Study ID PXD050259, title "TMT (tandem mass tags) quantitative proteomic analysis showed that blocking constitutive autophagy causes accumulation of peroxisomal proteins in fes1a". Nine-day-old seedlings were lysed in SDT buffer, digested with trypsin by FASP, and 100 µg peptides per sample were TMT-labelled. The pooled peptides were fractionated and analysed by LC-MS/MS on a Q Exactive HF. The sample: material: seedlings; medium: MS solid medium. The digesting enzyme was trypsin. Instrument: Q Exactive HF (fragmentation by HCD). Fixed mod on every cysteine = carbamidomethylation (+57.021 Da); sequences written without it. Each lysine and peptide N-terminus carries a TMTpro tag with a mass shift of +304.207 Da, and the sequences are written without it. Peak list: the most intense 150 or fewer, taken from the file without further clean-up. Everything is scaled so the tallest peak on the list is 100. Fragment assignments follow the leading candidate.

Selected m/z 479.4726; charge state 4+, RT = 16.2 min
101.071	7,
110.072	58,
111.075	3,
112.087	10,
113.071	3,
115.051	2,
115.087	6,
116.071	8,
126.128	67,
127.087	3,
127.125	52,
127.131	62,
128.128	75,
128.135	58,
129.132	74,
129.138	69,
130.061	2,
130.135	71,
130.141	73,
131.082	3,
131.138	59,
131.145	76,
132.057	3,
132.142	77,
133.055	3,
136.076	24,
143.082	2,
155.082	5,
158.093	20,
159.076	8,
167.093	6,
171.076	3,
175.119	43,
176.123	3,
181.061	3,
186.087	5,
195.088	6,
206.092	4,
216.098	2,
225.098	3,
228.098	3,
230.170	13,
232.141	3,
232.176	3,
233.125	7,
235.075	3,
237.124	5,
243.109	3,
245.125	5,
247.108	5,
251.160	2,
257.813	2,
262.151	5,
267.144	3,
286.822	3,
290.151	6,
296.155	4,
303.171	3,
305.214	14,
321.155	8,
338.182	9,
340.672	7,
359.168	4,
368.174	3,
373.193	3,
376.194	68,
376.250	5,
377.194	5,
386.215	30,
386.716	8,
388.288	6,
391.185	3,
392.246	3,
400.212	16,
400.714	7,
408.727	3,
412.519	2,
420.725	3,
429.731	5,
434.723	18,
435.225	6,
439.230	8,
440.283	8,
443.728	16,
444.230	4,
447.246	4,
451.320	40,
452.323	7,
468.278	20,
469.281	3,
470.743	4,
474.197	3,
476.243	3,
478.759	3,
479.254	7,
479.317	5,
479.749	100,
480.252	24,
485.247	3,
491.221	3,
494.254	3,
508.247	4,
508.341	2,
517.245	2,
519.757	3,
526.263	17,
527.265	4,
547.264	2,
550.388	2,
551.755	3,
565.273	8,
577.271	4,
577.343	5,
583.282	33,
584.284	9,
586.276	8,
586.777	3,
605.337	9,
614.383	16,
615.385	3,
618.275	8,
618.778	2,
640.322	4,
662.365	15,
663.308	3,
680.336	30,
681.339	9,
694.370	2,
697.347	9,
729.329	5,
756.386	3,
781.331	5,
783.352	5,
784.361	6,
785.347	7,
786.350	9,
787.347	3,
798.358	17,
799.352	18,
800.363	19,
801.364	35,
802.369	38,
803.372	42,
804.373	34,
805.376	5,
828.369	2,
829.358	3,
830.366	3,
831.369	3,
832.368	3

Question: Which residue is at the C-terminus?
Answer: Arginine, written R.

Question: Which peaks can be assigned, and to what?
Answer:
y1	175.119
y2	338.182
y3	439.230
y4	526.263
y5	583.282
y6	680.336
y6++	340.672
b1	468.278
b2	605.337
b2++	303.171
b4++	400.212
b4+++	267.144
b5++	443.728
b5+++	296.155
b6++	517.245
b8++	618.275
b8+++	412.519
y1-NH3	158.093
y2-NH3	321.155
y4-H2O	508.247
y5-H2O	565.273
y6-NH3	663.308
b5-H2O++	434.723
b7-H2O++	551.755
a1	440.283
a2	577.343
imm H	110.072
imm R-NH3	112.087
imm Y	136.076
tag ion	305.214
reporter ion	126.128
reporter ion	127.125
reporter ion	127.131
reporter ion	128.128
reporter ion	128.135
reporter ion	129.132
reporter ion	129.138
reporter ion	130.135
reporter ion	130.141
reporter ion	131.138
reporter ion	131.145
reporter ion	132.142
imm H isotope	111.075
y1 isotope	176.123
b4++ isotope	400.714
b5-H2O++ isotope	435.225
b5++ isotope	444.230
b1 isotope	469.281
y4 isotope	527.265
y5 isotope	584.284
b8++ isotope	618.778
y6 isotope	681.339

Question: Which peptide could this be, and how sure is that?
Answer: YHGHSM[Oxidation]SDPGSTYR
Probability: 99%